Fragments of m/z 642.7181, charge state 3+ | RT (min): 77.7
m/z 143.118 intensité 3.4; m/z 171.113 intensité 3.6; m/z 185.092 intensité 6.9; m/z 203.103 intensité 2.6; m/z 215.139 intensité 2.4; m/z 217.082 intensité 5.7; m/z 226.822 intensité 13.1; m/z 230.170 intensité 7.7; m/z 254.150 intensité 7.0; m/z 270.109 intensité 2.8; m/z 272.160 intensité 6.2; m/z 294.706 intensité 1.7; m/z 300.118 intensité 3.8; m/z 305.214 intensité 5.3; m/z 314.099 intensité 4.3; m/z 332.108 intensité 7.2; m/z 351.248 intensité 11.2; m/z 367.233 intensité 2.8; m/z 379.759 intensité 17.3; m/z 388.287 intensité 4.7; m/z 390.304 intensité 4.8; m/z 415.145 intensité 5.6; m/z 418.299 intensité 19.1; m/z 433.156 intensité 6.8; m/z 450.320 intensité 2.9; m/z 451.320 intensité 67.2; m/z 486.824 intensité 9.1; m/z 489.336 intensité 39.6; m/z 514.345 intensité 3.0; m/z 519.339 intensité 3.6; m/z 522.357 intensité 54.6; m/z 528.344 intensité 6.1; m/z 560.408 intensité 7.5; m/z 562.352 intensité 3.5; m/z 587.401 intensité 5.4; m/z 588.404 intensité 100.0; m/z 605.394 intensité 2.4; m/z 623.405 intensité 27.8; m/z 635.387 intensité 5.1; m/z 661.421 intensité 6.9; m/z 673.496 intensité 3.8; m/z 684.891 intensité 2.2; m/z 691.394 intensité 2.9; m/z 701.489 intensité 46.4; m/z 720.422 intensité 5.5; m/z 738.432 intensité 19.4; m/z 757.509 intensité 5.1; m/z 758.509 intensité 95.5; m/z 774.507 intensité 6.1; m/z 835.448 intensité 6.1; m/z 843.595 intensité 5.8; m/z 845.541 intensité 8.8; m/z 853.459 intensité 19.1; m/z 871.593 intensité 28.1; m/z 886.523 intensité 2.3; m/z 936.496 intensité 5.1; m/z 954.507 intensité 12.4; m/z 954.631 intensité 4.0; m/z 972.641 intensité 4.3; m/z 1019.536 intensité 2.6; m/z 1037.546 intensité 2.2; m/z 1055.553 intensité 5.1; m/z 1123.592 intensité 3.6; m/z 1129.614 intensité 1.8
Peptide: [+304.2071]-IAVIGLTTDDTAK[+304.2071] - 0.65; alternatively [+304.2071]-IAVLGLTTDDTAK[+304.2071] - 0.35
I/L variants: identical fragment masses.
Precursor neutral mass: 1925.132 Da
Fragment annotation under the best match:
- 451.320: y1
- 522.357: y2
- 623.405: y3
- 738.432: y4
- 853.459: y5
- 954.507: y6
- 1055.553: y7
- 418.299: b1
- 489.336: b2
- 588.404: b3
- 701.489: b4
- 758.509: b5
- 871.593: b6
- 972.641: b7
- 605.394: y3-H2O
- 720.422: y4-H2O
- 835.448: y5-H2O
- 936.496: y6-H2O
- 1037.546: y7-H2O
- 954.631: b7-H2O
- 390.304: a1
- 560.408: a3
- 673.496: a4
- 843.595: a6
- 143.118: internal AV-CO
- 171.113: internal AV
- 185.092: internal TT-H2O
- 203.103: internal TT
- 215.139: internal LT
- 217.082: internal TD
- 254.150: internal GLT-H2O
- 272.160: internal GLT
- 314.099: internal TDD-H2O
- 332.108: internal TDD
- 433.156: internal TTDD
- 305.214: intact tag

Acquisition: Cleavage enzyme: trypsin. The mass spectrometer used for acquisition was Orbitrap Fusion Lumos.